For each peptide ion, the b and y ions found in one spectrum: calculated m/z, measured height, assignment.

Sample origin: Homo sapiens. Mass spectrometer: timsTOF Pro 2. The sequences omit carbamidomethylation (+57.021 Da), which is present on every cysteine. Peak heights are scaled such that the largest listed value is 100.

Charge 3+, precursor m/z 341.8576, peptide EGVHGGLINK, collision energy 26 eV
<peaks>
261.156|75 y2
369.716|82 y7^2+
374.240|100 y3
480.220|31 b5
537.242|43 b6
544.345|32 y5
601.367|48 y6
650.326|32 b7
738.426|57 y7
</peaks>

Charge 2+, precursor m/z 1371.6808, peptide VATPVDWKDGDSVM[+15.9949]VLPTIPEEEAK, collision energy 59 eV
<peaks>
476.235|52 y4
702.330|100 y6
815.415|25 y7
897.483|74 b8
916.462|41 y8
1013.515|79 y9
1126.599|34 y10
1372.703|61 y12
</peaks>

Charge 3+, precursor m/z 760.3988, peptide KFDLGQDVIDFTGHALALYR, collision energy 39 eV
<peaks>
276.171|5 b2
345.184|39 b6^2+
391.198|64 b3
402.698|59 b7^2+
422.245|95 y7^2+
450.756|51 y8^2+
451.266|32 y3
452.232|51 b8^2+
501.280|53 y9^2+
504.282|34 b4
522.303|40 y4
561.303|26 b5
566.288|33 b10^2+
574.814|66 y10^2+
632.328|46 y11^2+
635.388|100 y5
688.870|37 y12^2+
689.362|58 b6
690.346|43 b12^2+
706.425|58 y6
738.404|38 y13^2+
787.386|36 b14^2+
795.917|52 y14^2+
804.389|28 b7
822.904|39 b15^2+
843.484|53 y7
859.947|15 y15^2+
879.446|43 b16^2+
888.457|58 y16^2+
900.505|42 y8
903.457|29 b8
914.965|82 b17^2+
944.999|48 y17^2+
971.507|66 b18^2+
1001.553|49 y9
1002.513|58 y18^2+
1016.541|30 b9
1076.047|48 y19^2+
1131.568|29 b10
1148.621|57 y10
1263.648|28 y11
1278.636|28 b11
1376.732|32 y12
1436.706|10 b13
</peaks>

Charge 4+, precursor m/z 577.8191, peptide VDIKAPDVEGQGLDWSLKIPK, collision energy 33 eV
<peaks>
244.166|71 y2
328.187|16 b3
527.319|34 b5
578.840|51 y10^2+
598.429|53 y5
671.380|86 y12^2+
685.461|23 y6
735.901|100 y13^2+
739.398|66 b7
838.467|43 b8
871.540|59 y7
891.475|73 y16^2+
926.994|68 y17^2+
967.509|41 b9
986.567|29 y8
1099.651|48 y9
1156.672|30 y10
</peaks>

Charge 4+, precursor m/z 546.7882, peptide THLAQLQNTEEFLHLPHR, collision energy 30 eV
<peaks>
352.198|73 b3
409.231|100 y3
522.315|61 y4
524.788|66 y8^2+
551.294|74 b5
589.309|65 y9^2+
659.374|45 y5
664.378|57 b6
696.855|91 y11^2+
772.458|55 y6
792.436|31 b7
881.455|7 y14^2+
919.526|29 y7
1048.569|38 y8
1177.611|31 y9
</peaks>

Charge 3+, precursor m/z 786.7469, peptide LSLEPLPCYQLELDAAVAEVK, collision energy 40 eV
<peaks>
375.224|83 y3
443.250|70 b4
446.261|47 y4
540.303|54 b5
545.329|47 y5
616.366|52 y6
653.387|39 b6
687.404|63 y7
750.440|36 b7
802.430|88 y8
853.427|81 y15^2+
910.470|35 b8
915.515|31 y9
958.495|100 y17^2+
1044.557|28 y10
1073.534|38 b9
1157.641|38 y11
1201.592|42 b10
1443.719|40 b12
1608.794|44 y14
</peaks>